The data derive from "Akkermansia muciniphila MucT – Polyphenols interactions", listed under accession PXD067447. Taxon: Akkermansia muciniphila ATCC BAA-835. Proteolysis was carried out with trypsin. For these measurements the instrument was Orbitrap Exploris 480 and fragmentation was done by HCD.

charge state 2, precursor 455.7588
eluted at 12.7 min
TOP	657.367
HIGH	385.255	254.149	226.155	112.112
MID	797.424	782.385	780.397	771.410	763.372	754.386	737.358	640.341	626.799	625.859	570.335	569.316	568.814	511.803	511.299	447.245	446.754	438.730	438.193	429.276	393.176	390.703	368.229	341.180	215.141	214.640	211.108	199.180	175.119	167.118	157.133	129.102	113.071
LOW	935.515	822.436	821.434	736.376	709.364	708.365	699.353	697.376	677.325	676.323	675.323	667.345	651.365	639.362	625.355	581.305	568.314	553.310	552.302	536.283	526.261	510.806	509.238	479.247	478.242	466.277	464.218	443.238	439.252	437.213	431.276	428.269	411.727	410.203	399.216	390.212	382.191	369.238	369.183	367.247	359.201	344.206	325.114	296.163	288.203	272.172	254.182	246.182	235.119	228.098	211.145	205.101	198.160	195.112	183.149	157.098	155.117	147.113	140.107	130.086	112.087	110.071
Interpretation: KMVYLEK
Conf.: 55%
Observed mass: 909.503 Da
Fragment matches:
447.245	parent-17^2
129.102	y1-18
446.754	parent-18^2
147.113	y1
651.365	y5
552.302	y4
130.086	y1-17